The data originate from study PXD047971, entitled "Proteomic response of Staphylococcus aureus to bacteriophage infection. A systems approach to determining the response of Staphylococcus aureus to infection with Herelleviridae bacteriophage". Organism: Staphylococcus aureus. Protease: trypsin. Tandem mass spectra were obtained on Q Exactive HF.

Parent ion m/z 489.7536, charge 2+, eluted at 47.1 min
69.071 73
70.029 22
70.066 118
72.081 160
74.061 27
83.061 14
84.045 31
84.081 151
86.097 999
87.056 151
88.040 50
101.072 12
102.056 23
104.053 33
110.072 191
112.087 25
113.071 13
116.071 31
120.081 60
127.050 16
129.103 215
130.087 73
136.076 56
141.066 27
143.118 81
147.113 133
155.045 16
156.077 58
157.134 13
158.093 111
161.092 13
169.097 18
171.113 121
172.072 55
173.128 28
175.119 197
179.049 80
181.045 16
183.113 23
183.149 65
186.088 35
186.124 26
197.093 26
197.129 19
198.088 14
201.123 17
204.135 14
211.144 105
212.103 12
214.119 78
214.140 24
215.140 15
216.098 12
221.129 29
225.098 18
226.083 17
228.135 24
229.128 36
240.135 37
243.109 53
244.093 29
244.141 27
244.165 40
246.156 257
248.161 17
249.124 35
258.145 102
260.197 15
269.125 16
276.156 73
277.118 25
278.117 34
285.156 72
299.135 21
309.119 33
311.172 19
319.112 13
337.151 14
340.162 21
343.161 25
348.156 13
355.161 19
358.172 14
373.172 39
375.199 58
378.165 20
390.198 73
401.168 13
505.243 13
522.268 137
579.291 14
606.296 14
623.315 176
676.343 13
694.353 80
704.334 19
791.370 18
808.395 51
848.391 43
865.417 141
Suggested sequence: IGNATFEAR
Posterior probability: 99%
Competing matches: none
Mods: none
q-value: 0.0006
Species: Staphylococcus aureus
Precursor neutral mass: 977.493 Da
Termini: one end was not made by the enzyme
Fragment ions:
86.097: imm. L/I
246.156: y_2
175.119: y_1
623.315: y_5
87.056: imm. N
865.417: y_8
522.268: y_4
171.113: b_2
158.093: y_1-NH3
143.118: a_2
694.353: y_6
285.156: b_3
120.081: imm. F
375.199: y_3
172.072: internal GN
243.109: internal GNA
808.395: y_7
848.391: y_8-NH3
229.128: y_2-NH3
186.088: internal NA
249.124: internal TF
84.045: imm. E-H2O
221.129: internal TF-CO
74.061: imm. T
112.087: imm. R-NH3
277.118: internal FE
102.056: imm. E
378.165: internal TFE
791.370: y_7-NH3
358.172: y_3-NH3
505.243: y_4-NH3
348.156: internal FEA
676.343: y_6-H2O